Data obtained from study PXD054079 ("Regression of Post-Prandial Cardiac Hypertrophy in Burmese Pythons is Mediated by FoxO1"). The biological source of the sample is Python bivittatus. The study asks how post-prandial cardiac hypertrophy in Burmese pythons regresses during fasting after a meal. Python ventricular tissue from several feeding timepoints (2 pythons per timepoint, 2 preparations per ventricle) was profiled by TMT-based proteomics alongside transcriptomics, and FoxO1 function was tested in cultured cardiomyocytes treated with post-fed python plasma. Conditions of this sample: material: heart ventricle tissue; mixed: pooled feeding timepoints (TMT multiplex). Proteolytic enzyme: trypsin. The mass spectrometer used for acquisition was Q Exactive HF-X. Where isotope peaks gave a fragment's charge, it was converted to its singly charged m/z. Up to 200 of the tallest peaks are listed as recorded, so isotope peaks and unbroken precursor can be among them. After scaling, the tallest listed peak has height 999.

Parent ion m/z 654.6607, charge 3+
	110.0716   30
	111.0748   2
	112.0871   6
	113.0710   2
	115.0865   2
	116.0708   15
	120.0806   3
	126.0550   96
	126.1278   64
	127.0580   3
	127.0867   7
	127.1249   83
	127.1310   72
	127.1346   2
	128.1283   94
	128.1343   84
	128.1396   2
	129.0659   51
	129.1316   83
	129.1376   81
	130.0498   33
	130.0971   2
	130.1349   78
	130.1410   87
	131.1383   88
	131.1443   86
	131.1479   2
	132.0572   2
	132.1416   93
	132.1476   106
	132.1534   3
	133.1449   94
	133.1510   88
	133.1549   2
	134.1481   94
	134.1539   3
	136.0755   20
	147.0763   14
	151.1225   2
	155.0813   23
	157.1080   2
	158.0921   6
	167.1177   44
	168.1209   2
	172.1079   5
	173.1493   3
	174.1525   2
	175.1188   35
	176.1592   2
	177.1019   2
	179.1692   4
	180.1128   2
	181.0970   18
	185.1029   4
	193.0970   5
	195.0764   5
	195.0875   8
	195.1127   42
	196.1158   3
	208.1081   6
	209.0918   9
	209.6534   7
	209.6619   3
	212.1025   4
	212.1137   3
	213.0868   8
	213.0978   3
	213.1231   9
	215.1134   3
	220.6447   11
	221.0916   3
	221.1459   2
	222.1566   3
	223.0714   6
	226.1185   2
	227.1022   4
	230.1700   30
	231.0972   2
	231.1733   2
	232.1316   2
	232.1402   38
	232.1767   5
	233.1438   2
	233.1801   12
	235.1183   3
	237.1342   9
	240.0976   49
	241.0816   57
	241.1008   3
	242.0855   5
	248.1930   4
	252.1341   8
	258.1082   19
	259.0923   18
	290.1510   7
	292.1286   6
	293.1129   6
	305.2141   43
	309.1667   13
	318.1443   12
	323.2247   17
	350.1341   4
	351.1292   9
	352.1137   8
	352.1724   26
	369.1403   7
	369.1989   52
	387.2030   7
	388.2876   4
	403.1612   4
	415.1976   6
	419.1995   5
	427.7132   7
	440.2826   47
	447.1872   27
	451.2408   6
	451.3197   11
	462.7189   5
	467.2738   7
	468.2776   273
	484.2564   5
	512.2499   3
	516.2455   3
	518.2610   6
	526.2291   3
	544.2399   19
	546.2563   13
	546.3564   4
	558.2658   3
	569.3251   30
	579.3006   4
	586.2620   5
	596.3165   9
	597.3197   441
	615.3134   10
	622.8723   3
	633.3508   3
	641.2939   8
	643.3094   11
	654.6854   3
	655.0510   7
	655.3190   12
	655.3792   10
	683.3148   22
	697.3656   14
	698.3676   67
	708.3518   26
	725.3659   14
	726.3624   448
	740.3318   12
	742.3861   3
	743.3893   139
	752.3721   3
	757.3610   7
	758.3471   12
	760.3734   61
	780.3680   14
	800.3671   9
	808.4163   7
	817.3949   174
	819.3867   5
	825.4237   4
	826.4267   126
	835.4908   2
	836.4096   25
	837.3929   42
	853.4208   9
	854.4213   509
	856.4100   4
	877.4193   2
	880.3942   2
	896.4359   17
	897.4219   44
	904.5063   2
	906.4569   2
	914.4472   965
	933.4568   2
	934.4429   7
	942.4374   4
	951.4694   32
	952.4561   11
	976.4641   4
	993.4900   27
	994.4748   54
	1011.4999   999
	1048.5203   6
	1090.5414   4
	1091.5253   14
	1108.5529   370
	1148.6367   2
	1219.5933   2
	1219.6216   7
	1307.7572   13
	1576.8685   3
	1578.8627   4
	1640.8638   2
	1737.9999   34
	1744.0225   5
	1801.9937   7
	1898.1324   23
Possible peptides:
#1 (tmtpro)-YEEQPPPGYEVHGR (confidence 0.99)
Molecular formula: C82[13C]7H129N21[15N]2O27 | Precursor mass error: -0.1 ppm | Cleavages seen: 11 of 13 | Source protein: Zona occludens protein 1 (TJP1, A0A9F5IN09) | Residues: 1226-1239 | Species: Python bivittatus | Precursor neutral mass: 1960.960 Da | Order not fixed by the main ion series: Y9-V11
Matched peaks: [(110.0716, "Imm-H"), (111.0748, "Imm-H M+1"), (112.0871, "Imm-R-NH3"), (126.1278, "reporter"), (127.0867, "int. PG-CO"), (127.1249, "reporter"), (127.1310, "reporter"), (127.1346, "reporter"), (128.1283, "reporter"), (128.1343, "reporter"), (128.1396, "reporter"), (129.1316, "reporter"), (129.1376, "reporter"), (130.1349, "reporter"), (130.1410, "reporter"), (131.1383, "reporter"), (131.1443, "reporter"), (131.1479, "reporter"), (132.1416, "reporter"), (132.1476, "reporter"), (132.1534, "reporter"), (133.1449, "reporter"), (133.1510, "reporter"), (133.1549, "reporter"), (134.1481, "reporter"), (134.1539, "reporter"), (136.0755, "Imm-Y"), (155.0813, "int. PG"), (157.1080, "y1-H2O+"), (158.0921, "y1-NH3+"), (167.1177, "int. PP-CO"), (168.1209, "int. PP-CO M+1"), (175.1188, "y1+"), (185.1029, "y3++"), (193.0970, "int. GY-CO"), (195.0875, "int. HG"), (195.1127, "int. PP"), (196.1158, "int. PP M+1"), (215.1134, "y2-NH3+"), (221.0916, "int. GY"), (226.1185, "int. QP"), (231.0972, "int. EE-CO"), (232.1402, "y2+"), (233.1438, "y2+ M+1"), (237.1342, "int. VH"), (240.0976, "int. EQ-H2O"), (241.0816, "int. EE-H2O"), (241.1008, "int. EQ-H2O M+1"), (242.0855, "int. EE-H2O M+1"), (252.1341, "int. PPG"), (258.1082, "int. EQ"), (259.0923, "int. EE"), (290.1510, "y5-H2O++"), (293.1129, "int. YE"), (305.2141, "whole tag"), (318.1443, "int. PGY"), (350.1341, "int. GYE"), (352.1724, "y3-NH3+"), (369.1989, "y3+"), (415.1976, "int. PPGY"), (440.2826, "a1+"), (447.1872, "int. PGYE"), (451.2408, "y4-NH3+"), (468.2776, "b1+"), (512.2499, "int. PPPGY"), (544.2399, "int. PPGYE"), (546.2563, "int. PGYEV"), (569.3251, "a2+"), (597.3197, "b2+"), (641.2939, "int. PPPGYE"), (643.3094, "int. PPGYEV"), (683.3148, "int. PGYEVH"), (698.3676, "a3+"), (708.3518, "b3-H2O+"), (726.3624, "b3+"), (760.3734, "y6+"), (800.3671, "y7-NH3+"), (817.3949, "y7+"), (826.4267, "a4+"), (836.4096, "b4-H2O+"), (837.3929, "b4-NH3+"), (854.4213, "b4+"), (896.4359, "y8-H2O+"), (897.4219, "y8-NH3+"), (914.4472, "y8+"), (933.4568, "b5-H2O+"), (934.4429, "b5-NH3+"), (951.4694, "b5+"), (993.4900, "y9-H2O+"), (994.4748, "y9-NH3+"), (1011.4999, "y9+"), (1048.5203, "b6+"), (1090.5414, "y10-H2O+"), (1091.5253, "y10-NH3+"), (1108.5529, "y10+"), (1219.5933, "y11-NH3+")]